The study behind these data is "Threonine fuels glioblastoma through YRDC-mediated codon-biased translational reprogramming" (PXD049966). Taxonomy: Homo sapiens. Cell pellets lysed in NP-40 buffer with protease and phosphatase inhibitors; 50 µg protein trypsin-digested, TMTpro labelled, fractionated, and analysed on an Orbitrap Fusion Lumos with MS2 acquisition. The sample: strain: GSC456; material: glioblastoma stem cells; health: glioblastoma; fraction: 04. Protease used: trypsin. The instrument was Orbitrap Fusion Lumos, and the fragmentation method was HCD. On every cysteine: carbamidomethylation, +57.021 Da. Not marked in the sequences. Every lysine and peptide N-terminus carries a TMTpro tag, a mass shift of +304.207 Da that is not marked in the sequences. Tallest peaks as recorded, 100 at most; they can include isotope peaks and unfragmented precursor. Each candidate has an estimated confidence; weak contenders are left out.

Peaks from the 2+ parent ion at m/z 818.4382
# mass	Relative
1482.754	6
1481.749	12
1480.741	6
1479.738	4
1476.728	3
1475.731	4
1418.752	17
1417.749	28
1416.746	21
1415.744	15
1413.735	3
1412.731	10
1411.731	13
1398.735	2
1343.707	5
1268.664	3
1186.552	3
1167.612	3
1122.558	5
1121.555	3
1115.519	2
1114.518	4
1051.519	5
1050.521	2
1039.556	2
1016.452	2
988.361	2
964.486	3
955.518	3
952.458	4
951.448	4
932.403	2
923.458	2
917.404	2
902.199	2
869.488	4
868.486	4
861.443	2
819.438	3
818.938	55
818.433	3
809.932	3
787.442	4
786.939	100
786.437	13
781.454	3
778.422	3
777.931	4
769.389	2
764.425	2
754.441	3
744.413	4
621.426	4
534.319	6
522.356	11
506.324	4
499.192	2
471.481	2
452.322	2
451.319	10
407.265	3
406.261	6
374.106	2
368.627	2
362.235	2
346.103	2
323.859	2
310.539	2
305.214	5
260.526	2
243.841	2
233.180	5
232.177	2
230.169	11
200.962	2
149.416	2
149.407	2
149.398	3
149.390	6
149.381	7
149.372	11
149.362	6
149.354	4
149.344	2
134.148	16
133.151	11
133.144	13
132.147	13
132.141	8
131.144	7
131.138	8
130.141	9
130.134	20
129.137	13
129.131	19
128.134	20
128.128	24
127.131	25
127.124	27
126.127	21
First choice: TQM[+15.9949]SSCVAK
Conf.: 90%
Alternative assignments: none
PTMs: oxidation on M3
Bonds covered: 8 of 8
Precursor neutral mass: 1634.862 Da
Residues the ladder does not order: none
Peak labels: tag reporter 126.127, tag reporter 127.124, tag reporter 127.131, tag reporter 128.128, tag reporter 128.134, tag reporter 129.131, tag reporter 129.137, tag reporter 130.134, tag reporter 130.141, tag reporter 131.138, tag reporter 131.144, tag reporter 132.141, tag reporter 132.147, tag reporter 133.144, tag reporter 133.151, tag reporter 134.148, cleaved tag 305.214, b1 406.261, b1 isotope 407.265, y1 451.319, y1 isotope 452.322, a2 506.324, y2 522.356, b2 534.319, y3 621.426, y4-17 764.425, y4 781.454, precursor-64(2+) 786.437, precursor(2+) 818.433, y5 868.486, y5 isotope 869.488, b6-64 951.448, b6-64 isotope 952.458, y6 955.518, b7-64 1050.521, b7 1114.518, b7 isotope 1115.519, b8-64 1121.555